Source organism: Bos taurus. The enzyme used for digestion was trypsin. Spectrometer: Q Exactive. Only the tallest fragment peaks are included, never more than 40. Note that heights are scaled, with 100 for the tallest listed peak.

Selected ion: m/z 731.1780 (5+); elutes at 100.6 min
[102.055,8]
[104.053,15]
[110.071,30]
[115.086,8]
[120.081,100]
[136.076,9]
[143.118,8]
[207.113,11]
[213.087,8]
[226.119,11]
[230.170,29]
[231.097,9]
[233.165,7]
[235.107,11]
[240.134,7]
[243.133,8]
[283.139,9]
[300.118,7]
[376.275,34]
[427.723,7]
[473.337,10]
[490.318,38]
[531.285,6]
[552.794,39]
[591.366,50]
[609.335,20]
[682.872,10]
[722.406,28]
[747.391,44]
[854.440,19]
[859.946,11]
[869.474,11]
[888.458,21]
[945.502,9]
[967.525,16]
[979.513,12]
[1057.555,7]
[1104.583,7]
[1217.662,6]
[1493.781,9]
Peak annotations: {"102.06": "imm(E)", "104.05": "imm(M)", "110.07": "imm(H)", "120.08": "imm(F)", "207.11": "SF-28 internal", "213.09": "ET-18 internal", "226.12": "PQ internal", "230.17": "tag ion", "231.10": "ET internal", "235.11": "SF internal", "243.13": "LE internal", "283.14": "PQG internal", "376.28": "y1", "427.72": "b5^2", "490.32": "y2", "552.79": "b7^2", "591.37": "y3", "609.34": "b8^2", "682.87": "b9^2", "722.41": "y4", "747.39": "b10^2", "854.44": "b5", "859.95": "b12^2", "869.47": "y5", "888.46": "b13^2", "967.53": "b6", "979.51": "b15-18^2", "1057.56": "y7", "1104.58": "b7", "1217.66": "b8", "1493.78": "b10"}
Best candidate: [TMT6plex]-HLQMDIHIFEPQGISFLETESTFMTNK[TMT6plex] (99%)
Modified residues: a TMT 6/10/11-plex tag on the N-terminus and a TMT 6/10/11-plex tag on K27
Formula: C159[13C]8H257N37[15N]2O48S2
Share of listed intensity explained: 90%
Bonds covered: 14 of 26
Protein: Inter-alpha-trypsin inhibitor heavy chain H4 (ITIH4, Q3T052)